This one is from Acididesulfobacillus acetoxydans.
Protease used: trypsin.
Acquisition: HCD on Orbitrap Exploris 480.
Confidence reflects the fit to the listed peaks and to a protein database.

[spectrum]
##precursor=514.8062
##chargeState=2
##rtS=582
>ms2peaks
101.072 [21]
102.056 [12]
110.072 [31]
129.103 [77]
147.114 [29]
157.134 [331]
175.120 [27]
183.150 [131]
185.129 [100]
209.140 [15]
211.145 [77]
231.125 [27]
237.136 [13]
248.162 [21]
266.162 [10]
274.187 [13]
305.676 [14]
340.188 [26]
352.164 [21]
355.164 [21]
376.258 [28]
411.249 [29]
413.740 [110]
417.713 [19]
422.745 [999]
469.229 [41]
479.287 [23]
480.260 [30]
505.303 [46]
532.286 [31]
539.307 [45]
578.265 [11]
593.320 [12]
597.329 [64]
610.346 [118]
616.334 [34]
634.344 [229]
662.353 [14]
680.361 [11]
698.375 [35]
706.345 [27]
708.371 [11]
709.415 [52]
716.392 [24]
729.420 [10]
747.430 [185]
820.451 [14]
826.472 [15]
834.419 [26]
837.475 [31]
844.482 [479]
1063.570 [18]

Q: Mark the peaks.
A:
  102.056 imm(E)
  129.103 y1-H2O
  147.114 y1
  157.134 a2
  183.150 int(LP-CO)
  185.129 b2
  211.145 int(LP)
  248.162 y2
  340.188 int(PLE)
  376.258 y3
  413.740 y7-H2O++
  422.745 y7++
  469.229 int(PLEE)
  479.287 y8++
  505.303 y4
  597.329 int(PLEEK)
  616.334 y5-H2O
  634.344 y5
  698.375 int(PLEEKT)
  729.420 y6-H2O
  747.430 y6
  826.472 y7-H2O
  844.482 y7

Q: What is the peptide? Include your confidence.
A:
#1 ALPLEEKTK: 99%
Another precursor seems to contribute: KHVDPEQVAQHVR (3+), giving y1 175.120, b2 266.162, y2 274.187, y3 411.249, b4 480.260, y4 539.307, y5 610.346, y6 709.415, b7 834.419, y7 837.475, y9 1063.570